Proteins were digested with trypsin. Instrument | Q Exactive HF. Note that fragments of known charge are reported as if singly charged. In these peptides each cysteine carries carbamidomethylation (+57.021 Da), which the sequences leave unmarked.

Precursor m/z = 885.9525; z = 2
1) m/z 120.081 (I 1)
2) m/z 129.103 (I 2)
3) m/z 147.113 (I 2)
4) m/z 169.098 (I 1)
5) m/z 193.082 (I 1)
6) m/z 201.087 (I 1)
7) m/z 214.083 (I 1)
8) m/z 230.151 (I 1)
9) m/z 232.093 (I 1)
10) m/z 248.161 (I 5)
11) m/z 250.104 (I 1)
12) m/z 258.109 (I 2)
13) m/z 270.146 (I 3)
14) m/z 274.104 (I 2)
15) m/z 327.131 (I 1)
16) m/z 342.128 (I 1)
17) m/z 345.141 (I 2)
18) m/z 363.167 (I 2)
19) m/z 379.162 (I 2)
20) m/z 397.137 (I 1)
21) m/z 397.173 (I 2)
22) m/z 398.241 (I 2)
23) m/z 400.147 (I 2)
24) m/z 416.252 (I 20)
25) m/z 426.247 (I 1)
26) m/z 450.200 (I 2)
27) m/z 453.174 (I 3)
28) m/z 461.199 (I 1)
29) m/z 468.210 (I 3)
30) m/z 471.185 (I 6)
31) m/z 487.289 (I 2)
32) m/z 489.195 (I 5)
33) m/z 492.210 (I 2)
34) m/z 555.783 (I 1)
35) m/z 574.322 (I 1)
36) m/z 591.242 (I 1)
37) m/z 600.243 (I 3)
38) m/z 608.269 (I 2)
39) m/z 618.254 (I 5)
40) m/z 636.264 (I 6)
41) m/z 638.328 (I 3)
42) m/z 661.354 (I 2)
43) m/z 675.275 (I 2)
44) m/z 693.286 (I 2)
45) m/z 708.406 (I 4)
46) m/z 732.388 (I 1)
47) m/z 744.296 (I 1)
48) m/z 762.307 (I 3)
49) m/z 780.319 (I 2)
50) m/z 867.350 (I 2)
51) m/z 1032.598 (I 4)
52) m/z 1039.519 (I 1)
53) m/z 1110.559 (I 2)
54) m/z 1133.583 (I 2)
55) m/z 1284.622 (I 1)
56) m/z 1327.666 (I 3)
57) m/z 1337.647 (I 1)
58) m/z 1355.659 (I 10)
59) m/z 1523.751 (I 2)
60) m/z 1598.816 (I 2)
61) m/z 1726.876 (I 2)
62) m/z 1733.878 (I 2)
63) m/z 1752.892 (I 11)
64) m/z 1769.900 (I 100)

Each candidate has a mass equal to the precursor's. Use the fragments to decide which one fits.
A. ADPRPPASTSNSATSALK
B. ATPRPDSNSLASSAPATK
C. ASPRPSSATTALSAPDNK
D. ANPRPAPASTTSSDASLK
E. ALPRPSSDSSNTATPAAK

Choice B (ATPRPDSNSLASSAPATK).

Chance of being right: 99%
Ions assigned: {"129.103": "y1-H2O", "147.113": "y1", "230.151": "y2-H2O", "248.161": "y2", "270.146": "b3", "398.241": "y4-H2O", "416.252": "y4", "426.247": "b4", "487.289": "y5", "555.783": "b11^2+", "574.322": "y6", "638.328": "b6", "661.354": "y7", "732.388": "y8", "1039.519": "b10", "1110.559": "b11", "1133.583": "y12", "1284.622": "b13", "1327.666": "a14", "1337.647": "b14-H2O", "1355.659": "b14", "1523.751": "b16", "1598.816": "y16"}